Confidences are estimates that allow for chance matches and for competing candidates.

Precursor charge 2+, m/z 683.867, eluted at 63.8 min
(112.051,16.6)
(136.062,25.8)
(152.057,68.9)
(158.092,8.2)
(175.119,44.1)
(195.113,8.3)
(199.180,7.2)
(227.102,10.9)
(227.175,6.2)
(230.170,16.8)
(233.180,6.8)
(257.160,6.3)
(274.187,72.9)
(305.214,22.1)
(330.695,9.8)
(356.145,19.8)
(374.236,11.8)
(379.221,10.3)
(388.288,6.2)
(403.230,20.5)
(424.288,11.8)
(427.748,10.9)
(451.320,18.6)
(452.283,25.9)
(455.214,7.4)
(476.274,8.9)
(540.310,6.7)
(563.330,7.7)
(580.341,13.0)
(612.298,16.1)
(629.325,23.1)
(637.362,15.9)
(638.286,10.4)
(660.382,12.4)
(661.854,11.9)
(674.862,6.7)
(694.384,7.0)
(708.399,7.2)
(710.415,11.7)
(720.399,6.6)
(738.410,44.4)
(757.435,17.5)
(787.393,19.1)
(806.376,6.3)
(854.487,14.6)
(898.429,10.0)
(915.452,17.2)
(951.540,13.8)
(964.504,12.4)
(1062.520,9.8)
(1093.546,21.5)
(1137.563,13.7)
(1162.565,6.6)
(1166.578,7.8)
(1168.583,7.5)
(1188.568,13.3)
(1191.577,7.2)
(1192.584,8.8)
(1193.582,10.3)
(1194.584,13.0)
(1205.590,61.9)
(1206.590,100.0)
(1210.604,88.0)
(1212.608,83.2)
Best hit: [+304.2071]-FQGTPEEVR (firm)
Mods: a TMTpro tag on the N-terminus
Elemental formula: C54[13C]7H96N14[15N]2O19
Explained intensity: 37%
Bond coverage: 7 of 8
Protein: Pancreatic triacylglycerol lipase (Pnlip, Q6P8U6)
Organism: Mus musculus
Measured neutral mass: 1365.719 Da
Order taken from the database: P5-E6
Peak assignments: 274.19 [y2], 738.41 [b4], 175.12 [y1], 452.28 [b1], 629.33 [y5], 305.21 [intact tag], 1093.55 [b7], 403.23 [y3], 356.15 [internal PEE], 787.39 [y7], 915.45 [y8], 612.30 [y5-NH3], 637.36 [b3], 580.34 [b2], 964.50 [b6], 424.29 [a1], 710.42 [a4], 898.43 [y8-NH3], 158.09 [y1-NH3], 455.21 [internal PEEV], 674.86 [precursor-H2O++], 720.40 [b4-H2O], 257.16 [y2-NH3]

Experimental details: In terms of species, the sample is from Mus musculus. Conditions of this sample: material: pancreas tissue; extract: phosphopeptide enrichment (Fe-NTA). Peptides were produced with trypsin as the protease. Instrument and fragmentation method: Orbitrap Fusion Lumos, HCD.